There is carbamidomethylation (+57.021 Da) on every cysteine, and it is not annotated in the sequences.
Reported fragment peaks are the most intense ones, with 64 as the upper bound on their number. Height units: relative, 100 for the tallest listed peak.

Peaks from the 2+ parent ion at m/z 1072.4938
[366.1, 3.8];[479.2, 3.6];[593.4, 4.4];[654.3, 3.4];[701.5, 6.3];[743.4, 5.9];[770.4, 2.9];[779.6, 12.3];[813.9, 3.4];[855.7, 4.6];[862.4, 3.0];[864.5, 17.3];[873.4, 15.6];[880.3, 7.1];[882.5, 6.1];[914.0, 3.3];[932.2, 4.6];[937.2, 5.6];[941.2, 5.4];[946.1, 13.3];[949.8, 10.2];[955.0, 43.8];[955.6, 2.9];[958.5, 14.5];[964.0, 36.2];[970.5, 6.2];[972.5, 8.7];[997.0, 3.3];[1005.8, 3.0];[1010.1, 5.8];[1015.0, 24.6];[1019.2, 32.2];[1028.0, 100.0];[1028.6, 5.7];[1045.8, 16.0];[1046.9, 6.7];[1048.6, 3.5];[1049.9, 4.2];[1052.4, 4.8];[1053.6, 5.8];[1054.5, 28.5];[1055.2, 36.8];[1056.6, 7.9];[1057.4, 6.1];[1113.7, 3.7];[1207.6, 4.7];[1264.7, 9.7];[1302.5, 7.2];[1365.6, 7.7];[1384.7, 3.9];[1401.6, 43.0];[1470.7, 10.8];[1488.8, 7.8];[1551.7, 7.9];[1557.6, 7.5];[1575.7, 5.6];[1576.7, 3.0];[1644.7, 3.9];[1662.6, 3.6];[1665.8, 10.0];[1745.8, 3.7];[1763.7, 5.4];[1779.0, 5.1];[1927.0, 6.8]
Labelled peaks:
- b3, 366.1
- b4, 479.2
- b5, 593.4
- y7, 743.4
- b6, 779.6
- b7-H2O, 862.4
- b17-H2O²⁺, 873.4
- b7, 880.3
- b18-H2O²⁺, 955.0
- y18²⁺, 958.5
- b18²⁺, 964.0
- y19²⁺, 1015.0
- b19-H2O²⁺, 1019.2
- b19²⁺, 1028.0
- y11-H2O, 1052.4
- b9-H2O, 1056.6
- b10-H2O, 1113.7
- y12, 1207.6
- y13, 1264.7
- b12, 1302.5
- y14, 1365.6
- b13-NH3, 1384.7
- b13, 1401.6
- b14-H2O, 1470.7
- b14, 1488.8
- y15, 1551.7
- b15, 1575.7
- b15 13C, 1576.7
- b16-H2O, 1644.7
- b16, 1662.6
- y16, 1665.8
- b17-H2O, 1745.8
- b17, 1763.7
- y17, 1779.0
- b18, 1927.0
Peptide call: DIHINWTGHGGNVSSSTYQA
Conf.: 99%
Runners-up: nothing close
Formula: C92H134N28O32
Monoisotopic mass: 2142.9719 Da
Error: +0.5 ppm
Intensity explained: 67%
Bond coverage: 16 of 19
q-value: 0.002
Source protein: 6-phosphogluconate dehydrogenase, decarboxylating 1 (GND1, P38720)
Protein positions: 470-489
Protein's organism: Saccharomyces cerevisiae
Precursor neutral mass: 2142.973 Da
Residues whose order the peaks leave open: H9-N12

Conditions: The sample analysed here came from Saccharomyces cerevisiae. Recorded for this sample: material: daughter cells; treatment: alpha-factor synchronization; time: one cell cycle after G1 release; fraction: fraction 13. Enzyme: trypsin. Note that the instrument was LTQ Orbitrap. Expect fragment mass errors of up to 0.5 m/z.